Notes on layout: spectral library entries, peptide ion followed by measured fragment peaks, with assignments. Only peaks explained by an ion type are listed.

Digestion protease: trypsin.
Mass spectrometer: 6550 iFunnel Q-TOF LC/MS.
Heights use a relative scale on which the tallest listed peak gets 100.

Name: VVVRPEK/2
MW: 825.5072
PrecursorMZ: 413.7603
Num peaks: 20
70.07 21 imm. P
72.08 100 imm. V
73.08 10 imm. V iso1
84.08 15 imm. K-NH3
112.09 4 imm. R-NH3
129.10 5 y1-H2O
130.09 3 y1-NH3
171.15 49 a2
199.15 11 b2
258.14 3 y2-H2O
298.21 4 b3
355.24 5 int(VVR)
356.18 4 y3-NH3
364.22 4 y6^2+
373.21 3 y3
482.27 4 int(VRPE)
529.30 6 y4
610.36 4 y5-H2O
628.38 39 y5
727.44 15 y6
Est. probability: 90%

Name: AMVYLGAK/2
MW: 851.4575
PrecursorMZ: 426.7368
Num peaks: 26
72.08 45 imm. V
84.08 3 imm. K-NH3
86.10 33 imm. L/I
104.05 9 imm. M
129.10 13 y1-H2O
136.08 27 imm. Y
147.11 16 y1
175.09 100 a2
200.14 4 y2-H2O
203.09 33 b2
203.12 14 int(MV-CO)
218.15 11 y2
231.12 10 int(MV)
235.14 14 int(VY-CO)
242.15 3 int(LGA)
263.14 20 int(VY)
275.17 43 y3
277.16 5 int(YL)
334.18 9 int(YLG)
376.23 2 int(VYL)
388.26 34 y4
394.18 3 int(MVY)
405.21 7 int(YLGA)
551.32 27 y5
650.39 54 y6
781.43 4 y7
Est. probability: 99%